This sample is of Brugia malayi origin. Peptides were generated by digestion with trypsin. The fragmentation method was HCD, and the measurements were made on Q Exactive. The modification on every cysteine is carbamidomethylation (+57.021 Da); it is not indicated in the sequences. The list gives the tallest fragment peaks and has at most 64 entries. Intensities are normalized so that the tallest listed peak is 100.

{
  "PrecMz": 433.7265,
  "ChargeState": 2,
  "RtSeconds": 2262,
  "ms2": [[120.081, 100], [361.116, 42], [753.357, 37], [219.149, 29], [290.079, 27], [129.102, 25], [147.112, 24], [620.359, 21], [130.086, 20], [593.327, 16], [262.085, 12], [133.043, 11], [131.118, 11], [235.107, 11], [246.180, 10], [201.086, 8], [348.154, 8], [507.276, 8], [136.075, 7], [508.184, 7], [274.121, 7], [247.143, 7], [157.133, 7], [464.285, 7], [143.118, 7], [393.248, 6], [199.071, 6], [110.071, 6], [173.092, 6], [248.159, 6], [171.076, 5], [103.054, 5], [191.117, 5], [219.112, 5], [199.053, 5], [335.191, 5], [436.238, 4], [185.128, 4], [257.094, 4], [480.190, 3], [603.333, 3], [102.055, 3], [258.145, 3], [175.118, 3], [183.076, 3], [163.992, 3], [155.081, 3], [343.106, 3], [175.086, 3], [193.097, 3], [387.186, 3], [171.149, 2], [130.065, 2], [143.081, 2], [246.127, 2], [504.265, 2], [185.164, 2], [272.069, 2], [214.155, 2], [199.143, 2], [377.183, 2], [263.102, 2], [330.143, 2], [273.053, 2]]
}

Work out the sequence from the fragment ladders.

The precursor, m/z 433.7265 with charge state 2+, has neutral mass 865.438 Da.

With water plus a proton (19.018) as the starting point, the y ladder from the C-terminus reads:
y1 147.112: +128.094 = K
y2 246.180: +99.068 = V
y3 393.248: +147.068 = F
y4 464.285: +71.037 = A
y5 593.327: +129.042 = E
y6 753.357: +160.030 = C(+57.02)
Whole peptide (MH+) minus the last y ion: 113.09 = L/I

The matched peptide reads ICEAFVK and has a calculated mass of 865.437 Da. These steps cannot tell L from I.

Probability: 99%
Peak labels:
- y1, 147.112
- y2, 246.180
- y3, 393.248
- y4, 464.285
- y5, 593.327
- y6, 753.357
- y6²⁺, 377.183
- b2, 274.121
- y1-H2O, 129.102
- y1-NH3, 130.086
- a2, 246.127
- internal EAF-H2O, 330.143
- internal CEA-H2O, 343.106
- internal EAF, 348.154
- internal CEA, 361.116
- internal CEAF, 508.184
- imm(E), 102.055
- imm(F), 120.081
- imm(C(cam)), 133.043
Probable second peptide in the scan: FVIATSTK [z=2] - b2 247.143, y2 248.159, y3 335.191, y4 436.238, y5 507.276, y6 620.359